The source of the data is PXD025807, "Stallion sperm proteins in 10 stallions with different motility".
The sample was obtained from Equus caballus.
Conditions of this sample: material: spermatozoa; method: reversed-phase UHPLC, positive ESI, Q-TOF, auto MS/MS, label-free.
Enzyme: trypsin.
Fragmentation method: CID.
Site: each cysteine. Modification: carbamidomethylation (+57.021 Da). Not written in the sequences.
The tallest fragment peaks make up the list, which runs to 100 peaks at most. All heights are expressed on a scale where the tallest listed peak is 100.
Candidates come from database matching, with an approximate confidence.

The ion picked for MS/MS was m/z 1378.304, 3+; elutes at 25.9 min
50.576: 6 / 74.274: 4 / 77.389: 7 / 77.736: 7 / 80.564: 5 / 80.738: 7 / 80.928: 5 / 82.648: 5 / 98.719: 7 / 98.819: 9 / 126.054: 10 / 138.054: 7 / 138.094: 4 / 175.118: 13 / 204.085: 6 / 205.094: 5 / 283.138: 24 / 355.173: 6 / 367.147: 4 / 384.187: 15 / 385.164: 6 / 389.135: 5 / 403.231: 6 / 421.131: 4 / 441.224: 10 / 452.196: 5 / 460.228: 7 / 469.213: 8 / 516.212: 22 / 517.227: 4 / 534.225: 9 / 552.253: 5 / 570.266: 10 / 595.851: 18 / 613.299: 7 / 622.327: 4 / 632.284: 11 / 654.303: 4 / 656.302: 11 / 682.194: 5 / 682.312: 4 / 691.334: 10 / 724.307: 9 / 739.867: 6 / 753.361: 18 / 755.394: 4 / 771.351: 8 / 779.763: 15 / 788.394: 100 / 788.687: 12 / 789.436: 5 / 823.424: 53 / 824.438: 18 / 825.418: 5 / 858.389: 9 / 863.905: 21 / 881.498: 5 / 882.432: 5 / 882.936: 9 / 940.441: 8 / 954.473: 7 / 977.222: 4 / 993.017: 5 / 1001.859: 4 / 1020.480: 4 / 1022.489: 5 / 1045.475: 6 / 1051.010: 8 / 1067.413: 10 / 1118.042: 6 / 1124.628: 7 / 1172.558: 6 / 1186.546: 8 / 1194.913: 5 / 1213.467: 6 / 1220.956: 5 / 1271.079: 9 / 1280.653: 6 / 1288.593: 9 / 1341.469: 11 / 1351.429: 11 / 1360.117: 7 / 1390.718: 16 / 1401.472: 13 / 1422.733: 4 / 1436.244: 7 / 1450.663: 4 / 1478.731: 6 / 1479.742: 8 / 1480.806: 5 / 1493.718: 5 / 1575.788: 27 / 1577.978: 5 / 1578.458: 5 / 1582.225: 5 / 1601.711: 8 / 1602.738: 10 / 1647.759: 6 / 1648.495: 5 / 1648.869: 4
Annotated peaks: 175.118 y1, 403.231 y3, 823.424 y7, 954.473 y8, 691.334 y13 2+, 1478.731 y14, 739.867 y14 2+, 1575.788 y15, 788.394 y15 2+, 1022.489 y19 2+, 1172.558 y23 2+, 421.131 b4, 534.225 b5, 1601.711 b15, 355.173 y6-NH3 2+, 516.212 b5-H2O, 283.138 int PNA, 384.187 int ATPN, 1479.742 y14 isotope
Candidate peptides:
1) SSMDLPPSGSTLNQWSTAGATPNAWPPPSATAMPPPEDLR (confidence 90%)
Bonds covered: 12 of 39
Stretches of unproven order: S1-D4, P6-W15, S16-T17, A18-T21, P22-W25, P28-A32, P34-E37, D38-L39